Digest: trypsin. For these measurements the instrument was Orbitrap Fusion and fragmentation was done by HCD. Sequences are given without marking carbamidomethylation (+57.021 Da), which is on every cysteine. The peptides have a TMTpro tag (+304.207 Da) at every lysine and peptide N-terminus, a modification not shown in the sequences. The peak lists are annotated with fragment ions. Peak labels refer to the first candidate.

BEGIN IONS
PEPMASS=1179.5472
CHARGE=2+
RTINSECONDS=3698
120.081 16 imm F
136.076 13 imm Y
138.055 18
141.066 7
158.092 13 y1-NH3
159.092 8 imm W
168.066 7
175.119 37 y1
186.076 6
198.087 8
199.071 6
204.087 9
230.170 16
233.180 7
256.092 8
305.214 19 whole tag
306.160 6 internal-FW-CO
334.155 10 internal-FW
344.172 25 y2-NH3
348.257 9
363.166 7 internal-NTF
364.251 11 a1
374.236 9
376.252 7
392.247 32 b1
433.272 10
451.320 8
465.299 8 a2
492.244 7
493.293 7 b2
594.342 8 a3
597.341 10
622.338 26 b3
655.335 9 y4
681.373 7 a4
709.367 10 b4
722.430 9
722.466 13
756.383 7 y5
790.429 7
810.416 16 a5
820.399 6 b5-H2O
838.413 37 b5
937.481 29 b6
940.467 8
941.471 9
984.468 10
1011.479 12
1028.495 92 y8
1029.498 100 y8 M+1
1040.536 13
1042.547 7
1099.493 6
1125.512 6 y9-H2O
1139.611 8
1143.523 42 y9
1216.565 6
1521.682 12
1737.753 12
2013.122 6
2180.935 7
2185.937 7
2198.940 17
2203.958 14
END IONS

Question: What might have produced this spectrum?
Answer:
1. STESEVYDDGTNTFFWR (confidence 99%)

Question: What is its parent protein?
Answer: Phosphatidylserine synthase 2 (Ptdss2, B2GV22), residues 24 to 40 (not unique: other genes encoding it, 1).

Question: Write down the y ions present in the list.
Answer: y1, y4, y5, y8 and y9.